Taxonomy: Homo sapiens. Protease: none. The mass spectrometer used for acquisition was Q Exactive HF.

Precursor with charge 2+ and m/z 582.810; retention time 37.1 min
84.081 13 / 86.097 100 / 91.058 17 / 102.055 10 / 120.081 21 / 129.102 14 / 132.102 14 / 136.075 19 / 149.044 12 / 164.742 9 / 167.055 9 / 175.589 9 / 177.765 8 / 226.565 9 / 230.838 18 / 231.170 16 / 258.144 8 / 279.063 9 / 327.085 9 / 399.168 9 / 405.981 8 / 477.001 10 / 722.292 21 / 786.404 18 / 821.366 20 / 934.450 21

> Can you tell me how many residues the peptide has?
The peptide is 10 residues long.

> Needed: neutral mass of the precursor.
1163.605 Da [(m/z − 1.00728) × 2].

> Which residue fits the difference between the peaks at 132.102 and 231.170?
Difference 99.068, in line with valine (V) (residue mass 99.068).

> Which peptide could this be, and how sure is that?
KEEGDYVLVL
How sure: almost certain, 99%

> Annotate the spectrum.
132.10 y1, 231.17 y2, 258.14 b2, 722.29 b6, 821.37 b7, 934.45 b8, 84.08 imm. K-NH3, 86.10 imm. L/I, 102.06 imm. E, 136.08 imm. Y

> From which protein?
Malectin (MLEC, Q14165), residues 116 to 125.

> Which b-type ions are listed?
b2, b6, b7 and b8.

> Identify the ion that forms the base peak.
The ion imm. L/I accounts for m/z 86.097: the immonium ion of leucine or isoleucine.

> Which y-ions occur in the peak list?
y1 and y2.